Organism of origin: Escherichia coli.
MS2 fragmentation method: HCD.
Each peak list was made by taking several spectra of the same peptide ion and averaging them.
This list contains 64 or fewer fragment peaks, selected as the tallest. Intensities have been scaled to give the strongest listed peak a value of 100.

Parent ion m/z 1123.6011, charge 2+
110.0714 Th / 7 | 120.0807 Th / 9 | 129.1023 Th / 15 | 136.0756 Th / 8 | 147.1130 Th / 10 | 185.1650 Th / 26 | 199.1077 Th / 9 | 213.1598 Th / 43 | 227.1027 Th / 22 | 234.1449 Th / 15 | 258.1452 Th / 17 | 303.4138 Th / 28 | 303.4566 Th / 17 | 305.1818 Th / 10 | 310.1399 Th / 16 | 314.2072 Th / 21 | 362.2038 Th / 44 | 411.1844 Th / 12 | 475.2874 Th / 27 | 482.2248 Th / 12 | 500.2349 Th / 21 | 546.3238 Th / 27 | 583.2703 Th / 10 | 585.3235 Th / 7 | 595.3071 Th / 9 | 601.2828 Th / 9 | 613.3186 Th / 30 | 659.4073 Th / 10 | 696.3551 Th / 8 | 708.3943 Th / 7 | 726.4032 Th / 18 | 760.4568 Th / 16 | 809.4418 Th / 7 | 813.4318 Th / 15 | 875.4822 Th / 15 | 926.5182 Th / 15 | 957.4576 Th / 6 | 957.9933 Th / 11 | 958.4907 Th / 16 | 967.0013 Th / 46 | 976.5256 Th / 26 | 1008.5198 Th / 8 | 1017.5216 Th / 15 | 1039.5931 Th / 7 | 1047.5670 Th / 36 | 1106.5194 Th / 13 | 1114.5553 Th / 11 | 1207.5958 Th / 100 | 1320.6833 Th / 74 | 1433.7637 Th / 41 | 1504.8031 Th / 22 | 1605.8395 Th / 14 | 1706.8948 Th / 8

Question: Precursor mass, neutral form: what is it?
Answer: 2245.188 Da, from (m/z − 1.00728) × 2.

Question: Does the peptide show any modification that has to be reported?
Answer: Yes, the following: carbamidomethylation on C11.

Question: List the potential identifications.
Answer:
#1 VITPETTALLC[+57.0215]ATDTLALGASK (confidence 99%)

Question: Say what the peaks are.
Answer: 129.1023 (y1-H2O+), 147.1130 (y1+), 185.1650 (a2+), 199.1077 (internal TP), 213.1598 (b2+), 227.1027 (internal PE), 234.1449 (y2+), 305.1818 (y3+), 314.2072 (b3+), 362.2038 (y4+), 475.2874 (y5+), 500.2349 (internal PETTA), 546.3238 (y6+), 613.3186 (internal PETTAL), 659.4073 (y7+), 760.4568 (y8+), 813.4318 (b8+), 875.4822 (y9+), 926.5182 (b9+), 957.9933 (y19-H2O++), 958.4907 (y19-H2O++ 13C), 967.0013 (y19++), 976.5256 (y10+), 1008.5198 (y20-H2O++), 1017.5216 (y20++), 1039.5931 (b10+), 1047.5670 (y11+), 1207.5958 (y12+), 1320.6833 (y13+), 1433.7637 (y14+), 1504.8031 (y15+), 1605.8395 (y16+), 1706.8948 (y17+)